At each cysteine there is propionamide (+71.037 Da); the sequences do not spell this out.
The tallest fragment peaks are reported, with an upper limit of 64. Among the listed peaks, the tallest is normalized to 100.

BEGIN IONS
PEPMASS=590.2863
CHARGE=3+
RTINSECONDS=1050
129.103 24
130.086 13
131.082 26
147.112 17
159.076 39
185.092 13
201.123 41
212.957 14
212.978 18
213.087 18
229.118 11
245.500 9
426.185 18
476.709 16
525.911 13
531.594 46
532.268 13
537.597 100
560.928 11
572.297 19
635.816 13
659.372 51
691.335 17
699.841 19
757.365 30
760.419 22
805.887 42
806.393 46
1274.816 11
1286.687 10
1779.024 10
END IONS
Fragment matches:
129.103 → y1-H2O
130.086 → y1-NH3
131.082 → a2
147.112 → y1
159.076 → b2
537.597 → y15+++
635.816 → y12++
659.372 → y6
691.335 → y13-NH3++
699.841 → y13++
757.365 → y14++
760.419 → y7
805.887 → y15++
806.393 → y15++ iso1
Hits:
#1 ASPDQNASTHTPQSSLK	0.90
Modified residues: none; Elemental formula: C72H117N23O29; Error: -1.0 ppm; Share of listed intensity explained: 61%; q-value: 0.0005; Measured neutral mass: 1767.837 Da; Residues whose order the peaks leave open: A1-S2, N6-H10, P12-L16

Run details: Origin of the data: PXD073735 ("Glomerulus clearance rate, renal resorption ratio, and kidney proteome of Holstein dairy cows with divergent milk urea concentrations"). Sample source (organism): Bos taurus. Recorded for this sample: strain: German Holstein; material: kidney cortex and medulla; medium: total mixed ration, 15% crude protein. Cleaved with trypsin. MS instrument: Q Exactive HF.